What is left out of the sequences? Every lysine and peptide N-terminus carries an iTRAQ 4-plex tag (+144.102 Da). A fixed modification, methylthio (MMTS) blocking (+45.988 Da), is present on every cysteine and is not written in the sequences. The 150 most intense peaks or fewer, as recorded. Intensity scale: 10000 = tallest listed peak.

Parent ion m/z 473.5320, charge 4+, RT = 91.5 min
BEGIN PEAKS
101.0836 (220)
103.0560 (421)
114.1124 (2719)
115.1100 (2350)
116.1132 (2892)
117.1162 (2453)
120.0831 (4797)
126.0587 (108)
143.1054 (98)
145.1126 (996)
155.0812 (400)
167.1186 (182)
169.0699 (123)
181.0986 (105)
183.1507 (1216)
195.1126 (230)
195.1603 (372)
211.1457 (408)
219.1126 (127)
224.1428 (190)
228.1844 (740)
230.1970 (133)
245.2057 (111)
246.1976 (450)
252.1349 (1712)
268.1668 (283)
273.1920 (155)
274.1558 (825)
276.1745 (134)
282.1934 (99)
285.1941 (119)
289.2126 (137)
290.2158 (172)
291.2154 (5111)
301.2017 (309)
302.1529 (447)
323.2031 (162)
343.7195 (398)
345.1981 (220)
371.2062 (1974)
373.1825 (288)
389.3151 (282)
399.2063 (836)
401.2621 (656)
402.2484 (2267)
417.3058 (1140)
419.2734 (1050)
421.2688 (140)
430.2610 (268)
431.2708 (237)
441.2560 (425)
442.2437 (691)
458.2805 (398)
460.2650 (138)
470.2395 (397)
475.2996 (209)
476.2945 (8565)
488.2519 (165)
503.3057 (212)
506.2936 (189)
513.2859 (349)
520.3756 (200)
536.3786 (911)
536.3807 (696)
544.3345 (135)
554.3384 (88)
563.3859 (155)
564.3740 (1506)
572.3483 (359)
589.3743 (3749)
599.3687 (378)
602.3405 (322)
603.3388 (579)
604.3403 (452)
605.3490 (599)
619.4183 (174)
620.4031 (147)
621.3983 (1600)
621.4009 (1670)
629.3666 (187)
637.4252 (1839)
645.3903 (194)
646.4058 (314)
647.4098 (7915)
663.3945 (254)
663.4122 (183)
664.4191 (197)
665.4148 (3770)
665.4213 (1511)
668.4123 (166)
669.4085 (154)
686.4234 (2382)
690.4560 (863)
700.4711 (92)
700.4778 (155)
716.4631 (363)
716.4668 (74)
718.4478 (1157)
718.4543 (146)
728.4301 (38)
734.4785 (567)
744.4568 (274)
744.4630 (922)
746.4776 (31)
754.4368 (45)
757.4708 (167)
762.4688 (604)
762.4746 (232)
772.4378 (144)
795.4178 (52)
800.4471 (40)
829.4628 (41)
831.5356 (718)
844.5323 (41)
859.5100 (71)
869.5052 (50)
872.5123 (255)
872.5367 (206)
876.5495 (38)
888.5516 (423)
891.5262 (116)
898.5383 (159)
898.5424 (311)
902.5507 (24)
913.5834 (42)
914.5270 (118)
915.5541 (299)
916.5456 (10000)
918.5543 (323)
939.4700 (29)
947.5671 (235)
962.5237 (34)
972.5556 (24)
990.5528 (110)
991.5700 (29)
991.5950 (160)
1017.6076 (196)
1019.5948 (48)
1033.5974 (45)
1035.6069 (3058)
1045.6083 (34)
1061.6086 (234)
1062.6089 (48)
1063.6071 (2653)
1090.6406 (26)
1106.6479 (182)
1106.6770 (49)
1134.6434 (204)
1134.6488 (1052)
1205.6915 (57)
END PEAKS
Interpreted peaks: 114.11 reporter ion | 115.11 reporter ion | 116.11 reporter ion | 117.12 reporter ion | 120.08 imm(F) | 155.08 internal-PG | 167.12 internal-PP-CO | 183.15 internal-PL-CO | 195.11 internal-PP | 211.15 internal-PL | 219.11 internal-FA | 252.13 internal-PPG | 268.17 internal-PLG | 291.22 y1 | 343.72 y5++ | 389.32 a1 | 401.26 y2-H2O | 402.25 y2-NH3 | 417.31 b1 | 419.27 y2 | 421.27 b5-H2O++ | 430.26 b5++ | 458.28 y3-H2O | 470.24 internal-PPGFA | 476.29 y3 | 536.38 a2 | 564.37 b2 | 572.35 y4-NH3 | 589.37 y4 | 603.34 b9++ | 605.35 y11-NH3++ | 637.43 a3 | 647.41 b3-H2O | 665.42 b3 | 686.42 y5 | 734.48 a4 | 744.46 b4-H2O | 757.47 y6 | 762.47 b4 | 831.54 a5 | 859.51 b5 | 888.55 a6 | 898.54 b6-H2O | 916.55 b6 | 1045.61 b7-H2O | 1063.61 b7 | 1134.65 b8 | 1205.69 b9
Interpretation: KFTPPGFAAPLGQK (99%)
Mods: only the fixed ones | Precursor mass error: -5.5 ppm | Intensity explained: 69% | Bonds covered: 13 of 13 | From protein: NAD(P)-dependent oxidoreductase (DN052_07925, A0A2W1KPB3) | Protein positions: 226-239 | Species: Acidithiobacillus ferrooxidans | Neutral mass: 1890.099 Da

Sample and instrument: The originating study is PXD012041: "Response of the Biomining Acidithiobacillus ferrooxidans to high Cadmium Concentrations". Taxon: Acidithiobacillus ferrooxidans ATCC 53993. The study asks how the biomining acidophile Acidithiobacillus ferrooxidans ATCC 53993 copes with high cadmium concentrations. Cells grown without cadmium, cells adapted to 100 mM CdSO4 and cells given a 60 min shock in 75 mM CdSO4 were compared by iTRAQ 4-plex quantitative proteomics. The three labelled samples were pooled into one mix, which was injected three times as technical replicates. Sample conditions: strain: ATCC 53993; material: cells; itraq mix: control (114), adapted to 100 mM CdSO4 (115), 60 min shock in 75 mM CdSO4 (116). Proteins were digested with trypsin. The experiment used TripleTOF 5600 as its mass spectrometer.